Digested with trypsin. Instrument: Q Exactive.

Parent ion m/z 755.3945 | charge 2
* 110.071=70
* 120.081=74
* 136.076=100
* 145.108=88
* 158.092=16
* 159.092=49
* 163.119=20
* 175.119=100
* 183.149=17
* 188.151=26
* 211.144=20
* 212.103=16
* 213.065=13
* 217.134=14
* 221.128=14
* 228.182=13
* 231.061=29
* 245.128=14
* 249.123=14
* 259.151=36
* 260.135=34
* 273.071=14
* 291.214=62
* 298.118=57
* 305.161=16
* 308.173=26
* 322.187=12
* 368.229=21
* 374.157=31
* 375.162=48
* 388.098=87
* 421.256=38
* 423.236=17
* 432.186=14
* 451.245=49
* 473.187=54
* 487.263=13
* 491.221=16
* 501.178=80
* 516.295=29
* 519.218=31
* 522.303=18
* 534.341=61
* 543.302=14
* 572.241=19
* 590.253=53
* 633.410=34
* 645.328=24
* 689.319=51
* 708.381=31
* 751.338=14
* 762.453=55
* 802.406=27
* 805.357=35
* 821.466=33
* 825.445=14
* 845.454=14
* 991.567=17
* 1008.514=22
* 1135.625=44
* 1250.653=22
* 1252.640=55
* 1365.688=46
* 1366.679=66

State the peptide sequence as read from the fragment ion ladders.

The precursor is at m/z 755.3945, its charge is 2+, and its neutral mass is 1508.774 Da.

Starting from water plus a proton (19.018), the y series reads from the C-terminus:
y1 175.119: +156.101 = R
y2 322.187: +147.068 = F
y3 423.236: +101.049 = T
y4 522.303: +99.067 = V
y5 708.381: +186.078 = W
y6 821.466: +113.085 = L/I
y8 991.567: +170.101 = a gap consistent with A + V, or G + L/I
y10 1135.625: +144.058 = a gap consistent with G + S
y11 1250.653: +115.028 = D
From the last y ion up to MH+: 259.13 = D with the terminal +144.10

b-ion ladder, read starting at the N-terminus, from a single proton (1.007):
b1 260.135: +259.128 = D with the terminal +144.10
b2 375.162: +115.027 = D
b3 432.186: +57.024 = G
b4 519.218: +87.032 = S
b5 590.253: +71.035 = A
b6 689.319: +99.066 = V
b7 802.406: +113.087 = L/I

The match is the peptide [+144.1021]-DDGSAVIWVTFR. Its calculated mass is 1508.775 Da. The masses do not tell L from I, so that choice is not read from the ladders.

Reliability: very high, 99%
Identified fragments:
  120.081 imm(F)
  145.108 tag ion
  158.092 y1-NH3
  159.092 imm(W)
  175.119 y1
  260.135 b1
  305.161 y2-NH3
  322.187 y2
  375.162 b2
  423.236 y3
  432.186 b3
  491.221 a4
  519.218 b4
  522.303 y4
  572.241 b5-H2O
  590.253 b5
  689.319 b6
  708.381 y5
  802.406 b7
  821.466 y6
  991.567 y8
  1135.625 y10
  1250.653 y11